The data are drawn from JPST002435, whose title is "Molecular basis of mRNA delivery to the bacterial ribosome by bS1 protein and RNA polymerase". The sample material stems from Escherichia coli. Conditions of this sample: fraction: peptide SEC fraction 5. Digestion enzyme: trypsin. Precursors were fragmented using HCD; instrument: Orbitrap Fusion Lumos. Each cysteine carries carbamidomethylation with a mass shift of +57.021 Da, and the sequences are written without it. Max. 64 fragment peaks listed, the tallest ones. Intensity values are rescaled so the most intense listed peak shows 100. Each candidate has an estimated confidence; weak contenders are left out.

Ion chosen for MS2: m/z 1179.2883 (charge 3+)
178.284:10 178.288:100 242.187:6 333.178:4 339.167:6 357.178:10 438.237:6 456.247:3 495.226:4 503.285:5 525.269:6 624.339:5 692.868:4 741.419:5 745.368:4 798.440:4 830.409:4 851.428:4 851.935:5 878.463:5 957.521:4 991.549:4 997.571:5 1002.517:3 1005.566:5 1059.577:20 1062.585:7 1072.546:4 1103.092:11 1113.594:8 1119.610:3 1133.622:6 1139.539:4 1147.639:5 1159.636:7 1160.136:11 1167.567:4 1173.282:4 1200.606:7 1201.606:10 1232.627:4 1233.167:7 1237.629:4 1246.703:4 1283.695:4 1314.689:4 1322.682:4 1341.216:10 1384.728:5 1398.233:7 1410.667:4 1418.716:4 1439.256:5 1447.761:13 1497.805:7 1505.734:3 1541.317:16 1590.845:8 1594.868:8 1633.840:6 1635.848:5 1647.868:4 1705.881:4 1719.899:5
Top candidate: EVGAVSVVDNTFLSPALQNPLALGADLVLHSCTK
Est. probability: 0.99
Modifications: only the fixed ones | Elemental formula: C156H255N41O50S | Calculated monoisotopic mass: 3534.8392 Da | Mass error: +1.1 ppm | Intensity explained: 41% | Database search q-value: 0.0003
Fragment matches: 339.167 = b4-H2O, 357.178 = b4, 438.237 = b5-H2O, 456.247 = b5, 495.226 = y4, 525.269 = b6-H2O, 624.339 = b7-H2O, 692.868 = y13^2, 741.419 = b8, 745.368 = y6, 957.521 = y8, 1059.577 = y20^2, 1072.546 = y9, 1103.092 = y21^2, 1159.636 = y22^2, 1160.136 = y22^2 M+1, 1173.282 = p-H2O^3, 1200.606 = y11, 1201.606 = y11 M+1, 1233.167 = y23^2, 1283.695 = y24^2, 1384.728 = y13, 1398.233 = y26^2, 1418.716 = b14, 1439.256 = y27-NH3^2, 1447.761 = y27^2, 1497.805 = y14, 1594.868 = y15, 1635.848 = b32-H2O^2